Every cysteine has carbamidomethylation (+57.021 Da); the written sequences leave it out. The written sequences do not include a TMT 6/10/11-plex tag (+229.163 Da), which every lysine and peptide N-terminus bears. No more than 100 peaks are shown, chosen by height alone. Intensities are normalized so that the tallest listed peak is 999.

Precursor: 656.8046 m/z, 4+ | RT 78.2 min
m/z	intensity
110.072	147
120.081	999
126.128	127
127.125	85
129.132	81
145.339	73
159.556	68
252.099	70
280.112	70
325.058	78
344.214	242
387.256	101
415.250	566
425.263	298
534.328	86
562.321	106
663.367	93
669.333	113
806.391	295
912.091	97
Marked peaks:
- 110.072: imm H
- 120.081: imm F
- 126.128: reporter ion
- 127.125: reporter ion
- 129.132: reporter ion
- 344.214: b1
- 387.256: a2
- 415.250: b2
- 425.263: y3
- 534.328: a3
- 562.321: b3
- 663.367: b4
- 669.333: y5
- 806.391: y6
Call: NAFTCFDEDATGFIHEDHLR (0.90)
Mods: only the fixed ones; Chemical formula: C112[13C]4H167N30[15N]O37S; Bonds covered: 7 of 19; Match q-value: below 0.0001; Precursor neutral mass: 2623.189 Da; Order taken from the database: C5-I14, E16-D17, H18-R20

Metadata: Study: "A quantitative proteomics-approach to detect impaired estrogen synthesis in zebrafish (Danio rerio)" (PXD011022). The analysed material came from Danio rerio. The sample: material: testis; time: 21 days exposure. Proteins were subjected to digestion with trypsin. What were the spectra measured on? Q Exactive.